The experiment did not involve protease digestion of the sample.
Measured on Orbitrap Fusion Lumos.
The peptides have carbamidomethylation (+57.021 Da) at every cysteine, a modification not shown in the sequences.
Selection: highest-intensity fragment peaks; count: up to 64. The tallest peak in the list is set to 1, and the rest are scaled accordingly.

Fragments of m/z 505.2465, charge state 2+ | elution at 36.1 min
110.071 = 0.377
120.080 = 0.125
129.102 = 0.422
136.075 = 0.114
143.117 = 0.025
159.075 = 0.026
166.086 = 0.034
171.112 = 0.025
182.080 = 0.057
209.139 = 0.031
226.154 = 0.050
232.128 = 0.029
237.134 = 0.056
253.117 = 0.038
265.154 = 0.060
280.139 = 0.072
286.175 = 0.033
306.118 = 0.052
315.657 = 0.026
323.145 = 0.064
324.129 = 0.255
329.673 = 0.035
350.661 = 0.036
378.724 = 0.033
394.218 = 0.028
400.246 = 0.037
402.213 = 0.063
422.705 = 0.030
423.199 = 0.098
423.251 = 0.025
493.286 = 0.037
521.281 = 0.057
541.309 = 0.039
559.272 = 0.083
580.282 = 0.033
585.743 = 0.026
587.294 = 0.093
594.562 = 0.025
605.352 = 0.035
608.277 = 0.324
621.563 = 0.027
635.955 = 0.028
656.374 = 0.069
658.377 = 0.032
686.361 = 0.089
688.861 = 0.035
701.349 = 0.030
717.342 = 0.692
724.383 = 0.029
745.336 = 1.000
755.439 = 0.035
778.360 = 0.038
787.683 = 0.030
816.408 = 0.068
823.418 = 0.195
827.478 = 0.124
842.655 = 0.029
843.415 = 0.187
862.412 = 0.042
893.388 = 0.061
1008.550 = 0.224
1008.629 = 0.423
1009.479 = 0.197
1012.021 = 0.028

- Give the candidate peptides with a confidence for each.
  DAHVGQHVF (confidence 99%)

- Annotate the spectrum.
  110.071: immonium H
120.080: immonium F
159.075: a2
166.086: y1
209.139: internal HV-CO
237.134: internal HV
265.154: y2
306.118: b3-H2O
323.145: internal GQH
324.129: b3
402.213: y3
422.705: b8++
423.199: b4
580.282: a6
587.294: y5
608.277: b6
686.361: y6
717.342: a7
745.336: b7
823.418: y7
1009.479: p